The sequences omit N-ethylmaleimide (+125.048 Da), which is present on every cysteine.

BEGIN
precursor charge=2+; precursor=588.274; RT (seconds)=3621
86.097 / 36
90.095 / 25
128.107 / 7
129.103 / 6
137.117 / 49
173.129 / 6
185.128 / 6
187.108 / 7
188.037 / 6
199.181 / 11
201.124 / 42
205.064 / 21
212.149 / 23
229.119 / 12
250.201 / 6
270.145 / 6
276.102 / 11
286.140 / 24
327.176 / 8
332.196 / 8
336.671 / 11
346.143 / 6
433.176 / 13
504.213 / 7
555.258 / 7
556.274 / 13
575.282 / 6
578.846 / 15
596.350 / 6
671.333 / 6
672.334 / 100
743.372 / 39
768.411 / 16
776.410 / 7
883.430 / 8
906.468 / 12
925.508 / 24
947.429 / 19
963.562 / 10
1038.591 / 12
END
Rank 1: DLGM(+15.99)APGGEFR(+10.01)
Certainty: almost certain, 99%
Runners-up: none found
Elemental formula: C43[13C]6H76N10[15N]4O17S
Explained intensity: 57%
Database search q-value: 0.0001
Protein match: RE12073p (Trabd, Q9VG01)
Position in protein: 340-350
Organism: Drosophila melanogaster
Observed mass: 1174.533 Da
Explained peaks: 86.097 [imm L/I], 185.128 [y1], 201.124 [a2], 205.064 [internal-GM(+15.99)], 229.119 [b2], 276.102 [internal-GM(+15.99)A], 286.140 [b3], 332.196 [y2], 336.671 [y6++], 433.176 [b4], 504.213 [b5], 556.274 [p-CH4SO++], 575.282 [y5], 672.334 [y6], 743.372 [y7], 883.430 [y9-CH4SO], 947.429 [y9]

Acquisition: Derived from Drosophila melanogaster. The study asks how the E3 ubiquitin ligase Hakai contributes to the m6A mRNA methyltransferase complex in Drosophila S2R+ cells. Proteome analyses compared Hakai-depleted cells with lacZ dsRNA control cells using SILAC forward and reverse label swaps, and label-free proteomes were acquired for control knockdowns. Sample conditions: strain: S2R+; material: cells; silac mix: Hakai knockdown (heavy) vs lacZ control knockdown (light), forward. Proteolytic enzyme: trypsin. MS instrument: Q Exactive Plus | fragmentation: HCD.